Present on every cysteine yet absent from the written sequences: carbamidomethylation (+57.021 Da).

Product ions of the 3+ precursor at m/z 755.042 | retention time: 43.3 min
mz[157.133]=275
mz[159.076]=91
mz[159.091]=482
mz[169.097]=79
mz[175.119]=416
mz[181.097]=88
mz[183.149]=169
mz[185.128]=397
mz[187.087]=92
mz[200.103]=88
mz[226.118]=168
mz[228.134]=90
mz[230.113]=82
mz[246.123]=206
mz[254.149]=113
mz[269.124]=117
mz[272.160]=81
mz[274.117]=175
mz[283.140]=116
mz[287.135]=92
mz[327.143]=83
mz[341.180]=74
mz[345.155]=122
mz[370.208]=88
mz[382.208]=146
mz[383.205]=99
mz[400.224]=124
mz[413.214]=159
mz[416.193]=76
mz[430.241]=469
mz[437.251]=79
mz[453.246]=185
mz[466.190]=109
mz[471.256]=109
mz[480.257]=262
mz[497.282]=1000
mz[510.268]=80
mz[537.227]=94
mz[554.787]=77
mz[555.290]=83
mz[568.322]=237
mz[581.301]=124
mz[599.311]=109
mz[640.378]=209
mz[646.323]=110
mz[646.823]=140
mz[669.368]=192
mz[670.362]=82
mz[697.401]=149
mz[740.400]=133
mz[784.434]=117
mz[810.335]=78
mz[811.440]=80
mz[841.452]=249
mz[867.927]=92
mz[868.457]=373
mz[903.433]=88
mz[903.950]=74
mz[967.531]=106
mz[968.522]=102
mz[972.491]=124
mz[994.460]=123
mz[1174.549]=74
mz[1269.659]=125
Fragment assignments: 175.119 = y1; 430.241 = y4; 640.378 = y6; 697.401 = y7; 784.434 = y8; 841.452 = y9; 972.491 = y10; 1269.659 = y13; 867.927 = y18(2+); 185.128 = b2; 272.160 = b3; 994.460 = b10; 413.214 = y4-NH3; 254.149 = b3-H2O; 157.133 = a2; 228.134 = int AGV; 230.113 = int TAG; 327.143 = int ASW-H2O; 345.155 = int ASW; 416.193 = int ASWA; 159.091 = immonium W
Plausible peptides:
1. IASWATAGVDPSLMGSGPIPASR with a sodium ion in place of a proton (+21.982 Da) (unlocalised), probability 90%
Neutral mass: 2262.104 Da

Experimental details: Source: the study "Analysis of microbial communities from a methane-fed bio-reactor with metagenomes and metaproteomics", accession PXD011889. Microbial communities from a methane-fed bioreactor using selenate as the electron acceptor were studied to link community members to methane oxidation and selenate reduction. Metagenomes from biological replicates served as the protein database for metaproteomic detection of expressed proteins. Digestion: trypsin. The measurements used Q Exactive Plus as the mass spectrometer and HCD for fragmentation.